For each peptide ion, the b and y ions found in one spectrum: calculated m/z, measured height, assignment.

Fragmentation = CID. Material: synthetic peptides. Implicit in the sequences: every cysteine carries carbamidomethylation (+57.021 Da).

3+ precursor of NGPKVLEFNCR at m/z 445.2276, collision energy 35
172.07 2 b2
175.12 9 y1
199.11 1 b4(2+)
225.10 6 y3(2+)
248.65 2 b5(2+)
269.12 2 b3
298.63 87 y4(2+)
305.19 30 b6(2+)
335.15 18 y2
363.16 20 y5(2+)
369.71 90 b7(2+)
397.22 7 b4
419.70 20 y6(2+)
449.19 3 y3
469.23 7 y7(2+)
496.29 25 b5
500.27 16 b9(2+)
533.28 4 y8(2+)
580.28 6 b10(2+)
581.81 40 y9(2+)
596.26 100 y4
609.37 42 b6
610.32 32 y10(2+)
725.30 29 y5
738.41 41 b7
885.48 2 b8

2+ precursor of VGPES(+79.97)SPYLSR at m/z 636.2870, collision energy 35
254.15 2 b3
262.15 15 y2
375.24 13 y3
383.19 8 b4
509.72 86 y8(2+)
538.30 41 y4
550.19 2 b5
558.24 100 y9(2+)
722.38 25 y6
734.28 1 b7
889.38 13 y7
897.34 2 b8
1010.42 2 b9
1018.42 2 y8
1097.46 2 b10
1172.50 1 y10

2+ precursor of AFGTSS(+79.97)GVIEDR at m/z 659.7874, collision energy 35
219.11 5 b2
276.13 4 b3
290.15 11 y2
344.68 2 y6(2+)
377.18 13 b4
419.19 33 y3
428.18 4 y7(2+)
464.21 3 b5
471.70 10 y8(2+)
522.22 6 y9(2+)
532.27 55 y4
550.73 13 y10(2+)
624.27 24 y11(2+)
631.21 100 b6
688.23 9 b7
787.30 5 b8
855.36 10 y7
900.39 5 b9
942.39 12 y8
1029.43 4 b10
1043.44 4 y9
1100.46 14 y10
1144.46 6 b11